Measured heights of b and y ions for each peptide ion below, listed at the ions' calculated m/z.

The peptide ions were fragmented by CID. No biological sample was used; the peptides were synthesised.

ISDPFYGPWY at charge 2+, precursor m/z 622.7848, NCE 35
mass=182.081;height=12 y1
mass=201.123;height=12 b2
mass=316.150;height=22 b3
mass=368.160;height=29 y2
mass=413.203;height=9 b4
mass=465.213;height=40 y3
mass=522.235;height=999 y4
mass=560.271;height=325 b5
mass=685.298;height=389 y5
mass=723.335;height=922 b6
mass=780.356;height=33 b7
mass=832.366;height=11 y6
mass=877.409;height=9 b8
mass=929.419;height=72 y7
mass=1044.446;height=2 y8
mass=1063.488;height=98 b9
mass=1131.478;height=1 y9

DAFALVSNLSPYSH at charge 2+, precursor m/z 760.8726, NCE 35
mass=243.109;height=30 y2
mass=334.140;height=40 b3
mass=405.177;height=83 b4
mass=406.172;height=36 y3
mass=409.196;height=1 y7++
mass=503.225;height=952 y4
mass=518.261;height=164 b5
mass=558.788;height=2 y10++
mass=590.257;height=999 y5
mass=594.306;height=7 y11++
mass=617.329;height=259 b6
mass=667.841;height=49 y12++
mass=703.341;height=134 y6
mass=703.359;height=134 y13++
mass=704.361;height=157 b7
mass=817.384;height=163 y7
mass=818.404;height=99 b8
mass=904.416;height=448 y8
mass=931.488;height=811 b9
mass=1003.484;height=237 y9
mass=1018.520;height=755 b10
mass=1115.573;height=5 b11
mass=1116.568;height=75 y10
mass=1187.605;height=34 y11
mass=1278.636;height=15 b12
mass=1334.674;height=1 y12
mass=1365.668;height=8 b13

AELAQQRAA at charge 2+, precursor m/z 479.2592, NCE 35
mass=161.092;height=51 y2
mass=201.087;height=303 b2
mass=287.159;height=47 y5++
mass=314.171;height=277 b3
mass=317.193;height=218 y3
mass=322.677;height=8 y6++
mass=379.219;height=729 y7++
mass=385.208;height=273 b4
mass=399.217;height=275 b7++
mass=434.735;height=999 b8++
mass=443.741;height=54 y8++
mass=445.252;height=381 y4
mass=513.267;height=150 b5
mass=573.310;height=529 y5
mass=641.325;height=91 b6
mass=644.347;height=502 y6
mass=757.432;height=412 y7
mass=797.426;height=151 b7
mass=868.464;height=3 b8
mass=886.474;height=1 y8

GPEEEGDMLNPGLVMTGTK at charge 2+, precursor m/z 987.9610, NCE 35
mass=284.124;height=3 b3
mass=305.182;height=9 y3
mass=406.230;height=36 y4
mass=413.167;height=19 b4
mass=452.252;height=2 y9++
mass=509.273;height=2 y10++
mass=537.270;height=112 y5
mass=542.209;height=29 b5
mass=599.231;height=11 b6
mass=636.339;height=111 y6
mass=688.849;height=1 y13++
mass=714.258;height=53 b7
mass=717.360;height=3 y14++
mass=749.423;height=23 y7
mass=781.881;height=10 y15++
mass=806.444;height=44 y8
mass=845.298;height=75 b8
mass=846.403;height=18 y16++
mass=903.497;height=999 y9
mass=958.382;height=186 b9
mass=959.450;height=21 y18++
mass=1017.540;height=520 y10
mass=1072.425;height=240 b10
mass=1130.624;height=245 y11
mass=1169.478;height=12 b11
mass=1226.499;height=13 b12
mass=1261.664;height=145 y12
mass=1339.583;height=77 b13
mass=1376.691;height=55 y13
mass=1433.713;height=180 y14
mass=1438.652;height=106 b14
mass=1562.755;height=66 y15
mass=1569.692;height=38 b15
mass=1670.740;height=27 b16
mass=1691.798;height=20 y16
mass=1727.761;height=7 b17
mass=1820.840;height=8 y17
mass=1828.809;height=10 b18

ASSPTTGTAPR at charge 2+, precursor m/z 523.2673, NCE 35
mass=159.076;height=7 b2
mass=175.119;height=14 y1
mass=246.108;height=11 b3
mass=251.143;height=1 y5++
mass=272.172;height=129 y2
mass=343.161;height=149 b4
mass=343.209;height=149 y3
mass=352.190;height=8 y7++
mass=400.717;height=999 y8++
mass=444.209;height=909 b5
mass=444.233;height=909 y9++
mass=444.257;height=909 y4
mass=487.749;height=40 y10++
mass=501.278;height=195 y5
mass=545.257;height=44 b6
mass=602.278;height=83 b7
mass=602.326;height=83 y6
mass=703.326;height=94 b8
mass=703.373;height=94 y7
mass=774.363;height=58 b9
mass=800.426;height=250 y8
mass=871.416;height=4 b10
mass=887.458;height=69 y9
mass=974.490;height=1 y10

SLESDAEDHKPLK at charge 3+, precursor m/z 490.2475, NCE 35
mass=147.113;height=2 y1
mass=201.123;height=107 b2
mass=243.176;height=3 y4++
mass=260.197;height=1 y2
mass=311.705;height=9 y5++
mass=330.166;height=16 b3
mass=357.250;height=6 y3
mass=369.219;height=6 y6++
mass=417.198;height=6 b4
mass=433.740;height=5 y7++
mass=469.259;height=35 y8++
mass=485.345;height=1 y4
mass=526.772;height=16 y9++
mass=532.225;height=4 b5
mass=556.746;height=3 b10++
mass=570.288;height=119 y10++
mass=605.273;height=2 b11++
mass=622.404;height=8 y5
mass=634.810;height=999 y11++
mass=661.815;height=3 b12++
mass=691.352;height=10 y12++
mass=732.305;height=2 b7
mass=737.430;height=4 y6
mass=847.332;height=3 b8
mass=866.473;height=1 y7
mass=937.510;height=1 y8
mass=984.391;height=1 b9